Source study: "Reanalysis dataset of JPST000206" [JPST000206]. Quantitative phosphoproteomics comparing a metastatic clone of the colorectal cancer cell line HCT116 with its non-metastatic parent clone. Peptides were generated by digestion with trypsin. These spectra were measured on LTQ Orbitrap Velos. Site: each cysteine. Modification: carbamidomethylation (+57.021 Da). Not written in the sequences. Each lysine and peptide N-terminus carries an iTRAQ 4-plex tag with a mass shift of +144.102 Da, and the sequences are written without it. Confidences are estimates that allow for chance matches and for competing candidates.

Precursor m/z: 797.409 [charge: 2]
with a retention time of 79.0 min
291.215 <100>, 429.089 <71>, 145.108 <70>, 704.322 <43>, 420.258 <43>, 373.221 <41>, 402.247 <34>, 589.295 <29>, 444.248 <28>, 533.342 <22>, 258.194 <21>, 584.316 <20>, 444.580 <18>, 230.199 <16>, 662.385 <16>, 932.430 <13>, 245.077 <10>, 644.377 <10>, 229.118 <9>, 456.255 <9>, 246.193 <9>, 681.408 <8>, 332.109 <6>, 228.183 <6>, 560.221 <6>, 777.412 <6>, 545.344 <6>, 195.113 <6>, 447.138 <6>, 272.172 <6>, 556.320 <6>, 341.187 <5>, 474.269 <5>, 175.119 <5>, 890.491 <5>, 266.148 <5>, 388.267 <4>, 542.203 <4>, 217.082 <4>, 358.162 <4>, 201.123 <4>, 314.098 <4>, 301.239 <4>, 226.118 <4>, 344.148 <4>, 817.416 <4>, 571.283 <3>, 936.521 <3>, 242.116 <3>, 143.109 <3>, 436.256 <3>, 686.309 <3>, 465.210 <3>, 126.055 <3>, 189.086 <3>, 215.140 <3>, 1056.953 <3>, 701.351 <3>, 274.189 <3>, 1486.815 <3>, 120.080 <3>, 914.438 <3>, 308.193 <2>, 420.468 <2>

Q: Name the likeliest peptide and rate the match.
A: LDTDDLDEIEK
Match probability: 99%

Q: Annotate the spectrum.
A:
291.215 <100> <y1>, 429.089 <71> <?>, 145.108 <70> <cleaved tag>, 704.322 <43> <b5>, 420.258 <43> <y2>, 373.221 <41> <b2>, 402.247 <34> <y2-H2O>, 589.295 <29> <b4>, 444.248 <28> <?>, 533.342 <22> <y3>, 258.194 <21> <b1>, 584.316 <20> <?>, 444.580 <18> <?>, 230.199 <16> <a1>, 662.385 <16> <y4>, 932.430 <13> <b7>, 245.077 <10> <internal-DE>, 644.377 <10> <y4-H2O>, 229.118 <9> <internal-DL>, 456.255 <9> <b3-H2O>, 246.193 <9> <?>, 681.408 <8> <?>, 332.109 <6> <internal-DTD>, 228.183 <6> <?>, 560.221 <6> <?>, 777.412 <6> <y5>, 545.344 <6> <?>, 195.113 <6> <?>, 447.138 <6> <internal-DTDD>, 272.172 <6> <?>, 556.320 <6> <?>, 341.187 <5> <?>, 474.269 <5> <b3>, 175.119 <5> <?>, 890.491 <5> <y6>, 266.148 <5> <?>, 388.267 <4> <?>, 542.203 <4> <?>, 217.082 <4> <internal-DT>, 358.162 <4> <internal-LDE>, 201.123 <4> <internal-DL-CO>, 314.098 <4> <internal-DTD-H2O>, 301.239 <4> <?>, 226.118 <4> <?>, 344.148 <4> <internal-DDL>, 817.416 <4> <?>, 571.283 <3> <b4-H2O>, 936.521 <3> <?>, 242.116 <3> <?>, 143.109 <3> <?>, 436.256 <3> <?>, 686.309 <3> <b5-H2O>, 465.210 <3> <?>, 126.055 <3> <?>, 189.086 <3> <internal-DT-CO>, 215.140 <3> <?>, 1056.953 <3> <?>, 701.351 <3> <?>, 274.189 <3> <y1-NH3>, 1486.815 <3> <?>, 120.080 <3> <?>, 914.438 <3> <?>, 308.193 <2> <?>, 420.468 <2> <?>

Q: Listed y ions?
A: y1, y2, y3, y4, y5 and y6.

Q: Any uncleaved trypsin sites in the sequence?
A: The peptide contains none.

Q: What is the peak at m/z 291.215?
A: The peak at m/z 291.215 is assigned to y1, which represents the last residue (K), charge 1+.